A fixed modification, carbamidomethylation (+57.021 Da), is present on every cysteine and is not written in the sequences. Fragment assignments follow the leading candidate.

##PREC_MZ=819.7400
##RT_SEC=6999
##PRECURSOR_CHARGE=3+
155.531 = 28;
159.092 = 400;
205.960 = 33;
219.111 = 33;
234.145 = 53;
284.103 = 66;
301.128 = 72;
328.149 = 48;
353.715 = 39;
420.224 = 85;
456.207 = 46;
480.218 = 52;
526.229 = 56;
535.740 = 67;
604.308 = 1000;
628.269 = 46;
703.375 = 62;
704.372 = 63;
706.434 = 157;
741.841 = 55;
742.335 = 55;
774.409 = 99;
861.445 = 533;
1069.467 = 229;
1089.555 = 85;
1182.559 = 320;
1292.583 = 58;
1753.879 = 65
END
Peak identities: 234.145 is y2 +SK | 420.224 is y3 +W | 604.308 is y5 +PS | 703.375 is y6 +V | 774.409 is y7 +A | 861.445 is y8 +S | 1069.467 is b10 | 1182.559 is b11 +L | 741.841 is b13(2+) +WN | 526.229 is b10-H2O(2+) | 219.111 is int(FA) | 301.128 is int(WN) | 159.092 is immonium W | 704.372 is y6 M+1
Best hit: TGPFAEHSNQLWNISAVPSWSK at M+1
Estimated confidence: 90%
Other possibilities: nothing close
PTMs: none
Formula: C112H162N30O33
Intensity explained: 78%
Cleavages seen: 9 of 21
Taxon: Homo sapiens
Stretches of unproven order: T1-Q10, W12-N13, P18-S19, S21-K22

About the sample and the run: Sample source (organism): Homo sapiens. The sample: material: monocyte culture supernatant (secretome); method: SDS-PAGE in-gel digest, nanoLC-MS/MS Q Exactive HCD, label-free. Cleaved with trypsin. Fragment ions were generated by HCD.